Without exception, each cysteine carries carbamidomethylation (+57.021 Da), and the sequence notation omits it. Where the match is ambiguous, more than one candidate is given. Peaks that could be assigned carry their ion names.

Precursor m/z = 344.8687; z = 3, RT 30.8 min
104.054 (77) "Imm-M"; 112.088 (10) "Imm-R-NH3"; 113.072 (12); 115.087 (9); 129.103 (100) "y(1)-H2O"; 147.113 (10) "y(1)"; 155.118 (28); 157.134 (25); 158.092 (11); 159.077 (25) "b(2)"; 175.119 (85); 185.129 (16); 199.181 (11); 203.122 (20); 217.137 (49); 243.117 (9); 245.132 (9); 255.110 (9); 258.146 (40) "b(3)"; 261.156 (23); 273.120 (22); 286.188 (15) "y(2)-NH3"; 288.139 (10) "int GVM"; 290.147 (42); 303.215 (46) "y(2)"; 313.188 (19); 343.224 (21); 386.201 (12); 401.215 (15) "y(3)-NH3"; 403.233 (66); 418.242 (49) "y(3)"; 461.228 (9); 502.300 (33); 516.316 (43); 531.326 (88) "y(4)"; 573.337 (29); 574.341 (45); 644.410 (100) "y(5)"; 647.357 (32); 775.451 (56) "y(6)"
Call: TGVMLIDRK (0.99)
PTMs: none
Formula: C44H81N13O13S
Error: +4.4 ppm
Matched intensity: 48%
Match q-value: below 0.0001
Source protein: Ferritin (ftnA, A0A0B7GY71)
Precursor neutral mass: 1031.584 Da
Order not fixed by the main ion series: T1-G2

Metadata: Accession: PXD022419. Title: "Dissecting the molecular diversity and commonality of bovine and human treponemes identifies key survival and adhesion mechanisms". Sample conditions: material: cell pellet. Digestion was done with trypsin. Instrument used: Q Exactive.